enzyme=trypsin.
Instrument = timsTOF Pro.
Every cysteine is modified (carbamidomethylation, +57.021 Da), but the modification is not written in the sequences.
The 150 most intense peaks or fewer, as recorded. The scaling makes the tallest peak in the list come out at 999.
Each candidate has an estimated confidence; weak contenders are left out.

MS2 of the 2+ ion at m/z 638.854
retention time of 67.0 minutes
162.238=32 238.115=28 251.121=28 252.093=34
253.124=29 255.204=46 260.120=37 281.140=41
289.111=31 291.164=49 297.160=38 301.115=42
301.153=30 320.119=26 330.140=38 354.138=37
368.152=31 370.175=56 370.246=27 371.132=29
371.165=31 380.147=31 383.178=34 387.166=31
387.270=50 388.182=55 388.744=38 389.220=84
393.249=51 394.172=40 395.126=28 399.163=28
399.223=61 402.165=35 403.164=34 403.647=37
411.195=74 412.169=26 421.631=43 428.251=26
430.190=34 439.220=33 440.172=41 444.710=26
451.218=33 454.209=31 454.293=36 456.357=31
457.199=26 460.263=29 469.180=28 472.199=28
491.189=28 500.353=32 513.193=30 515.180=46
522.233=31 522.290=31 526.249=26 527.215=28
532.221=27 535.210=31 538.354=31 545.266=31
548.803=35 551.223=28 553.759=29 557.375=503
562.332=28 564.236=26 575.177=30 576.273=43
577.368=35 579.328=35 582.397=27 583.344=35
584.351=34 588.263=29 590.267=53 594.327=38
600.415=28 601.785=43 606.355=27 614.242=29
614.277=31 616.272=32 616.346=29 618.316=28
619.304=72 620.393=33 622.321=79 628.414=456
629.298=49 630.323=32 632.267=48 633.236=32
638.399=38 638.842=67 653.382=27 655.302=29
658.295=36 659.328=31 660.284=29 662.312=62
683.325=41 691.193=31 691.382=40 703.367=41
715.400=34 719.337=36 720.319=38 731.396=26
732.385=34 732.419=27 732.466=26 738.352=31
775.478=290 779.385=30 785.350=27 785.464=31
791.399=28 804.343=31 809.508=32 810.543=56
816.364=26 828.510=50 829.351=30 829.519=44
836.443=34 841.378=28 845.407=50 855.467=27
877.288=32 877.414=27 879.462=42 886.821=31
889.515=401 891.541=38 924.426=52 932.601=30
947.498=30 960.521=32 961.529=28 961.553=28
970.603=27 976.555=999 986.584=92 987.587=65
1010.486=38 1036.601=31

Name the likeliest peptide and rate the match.
GSGVSNFAGLIVR
Confidence in the match: 99%

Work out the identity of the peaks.
* 976.555 = y9
* 557.375 = y5
* 628.414 = y6
* 889.515 = y8
* 775.478 = y7
* 389.220 = int. FAGL
* 370.175 = b5-H2O
* 388.182 = b5
* 387.270 = y3
* 632.267 = b7-NH3
* 720.319 = b8
* 500.353 = y4
* 301.153 = b4
* 370.246 = y3-NH3

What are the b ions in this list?
b4, b5 and b8.

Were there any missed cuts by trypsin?
It has none.

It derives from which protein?
Receptor-type tyrosine-protein phosphatase kappa (ptprk, A0A6P6IWB1, Carassius auratus), residues 276 to 288; it is shared, with other genes numbering 50.